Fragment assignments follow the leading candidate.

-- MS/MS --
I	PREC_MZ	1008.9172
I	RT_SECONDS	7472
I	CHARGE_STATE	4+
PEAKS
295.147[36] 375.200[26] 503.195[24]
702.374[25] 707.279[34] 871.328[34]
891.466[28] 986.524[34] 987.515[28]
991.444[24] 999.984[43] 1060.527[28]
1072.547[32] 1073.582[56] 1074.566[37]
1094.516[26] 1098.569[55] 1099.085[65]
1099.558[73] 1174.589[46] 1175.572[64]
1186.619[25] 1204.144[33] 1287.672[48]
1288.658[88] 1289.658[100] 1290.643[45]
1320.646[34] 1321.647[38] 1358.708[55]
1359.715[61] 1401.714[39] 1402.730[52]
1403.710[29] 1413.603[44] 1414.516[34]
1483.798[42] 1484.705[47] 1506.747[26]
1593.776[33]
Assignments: 871.328 is y6; 707.279 is y11^2+
Hits:
1. GGSLLC[Carbamidomethyl]C[Carbamidomethyl]ESC[Carbamidomethyl]PAAFHPDC[Carbamidomethyl]LNIEMPDGSWFC[Carbamidomethyl]NDC[Carbamidomethyl]R 60%

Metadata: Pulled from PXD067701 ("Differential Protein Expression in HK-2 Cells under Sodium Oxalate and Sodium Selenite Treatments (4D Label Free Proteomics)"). Biological source: Homo sapiens. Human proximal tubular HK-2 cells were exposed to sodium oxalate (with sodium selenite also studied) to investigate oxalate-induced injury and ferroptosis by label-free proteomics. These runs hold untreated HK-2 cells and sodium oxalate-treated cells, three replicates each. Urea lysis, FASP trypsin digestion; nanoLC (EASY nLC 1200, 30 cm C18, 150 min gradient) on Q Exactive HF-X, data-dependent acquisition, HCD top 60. The sample: strain: HK-2; material: cells. The proteins had been digested by trypsin. Fragmentation was carried out by HCD.